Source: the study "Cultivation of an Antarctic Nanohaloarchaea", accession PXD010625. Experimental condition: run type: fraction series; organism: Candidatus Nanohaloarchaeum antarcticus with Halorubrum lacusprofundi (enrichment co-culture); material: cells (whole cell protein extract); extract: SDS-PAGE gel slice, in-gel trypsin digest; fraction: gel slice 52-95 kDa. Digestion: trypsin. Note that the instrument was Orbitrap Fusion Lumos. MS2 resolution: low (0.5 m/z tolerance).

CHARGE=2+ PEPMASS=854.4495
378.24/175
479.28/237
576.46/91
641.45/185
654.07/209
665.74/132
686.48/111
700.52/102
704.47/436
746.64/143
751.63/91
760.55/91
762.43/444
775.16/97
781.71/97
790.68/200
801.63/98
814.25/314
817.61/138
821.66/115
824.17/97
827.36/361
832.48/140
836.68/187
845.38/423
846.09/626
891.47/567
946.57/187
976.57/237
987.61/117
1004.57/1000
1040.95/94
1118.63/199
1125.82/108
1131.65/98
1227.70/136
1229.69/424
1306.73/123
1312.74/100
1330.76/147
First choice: RIEFTDELPKTSSGK
Match probability: 90%
PTMs: none
Formula: C74H122N20O26
Monoisotopic mass: 1706.8839 Da
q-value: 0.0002
Precursor neutral mass: 1706.884 Da
Residues whose order the peaks leave open: R1-D6, P9-K10, S12-K15
Peak annotations:
378.24  y4
479.28  y5
686.48  y7-H2O
704.47  y7
762.43  b6
817.61  y8
845.38  precursor-H2O 2+
891.47  b7
946.57  y9
976.57  a8
987.61  b8-NH3
1004.57  b8
1229.69  b10
1312.74  b11-H2O
1330.76  b11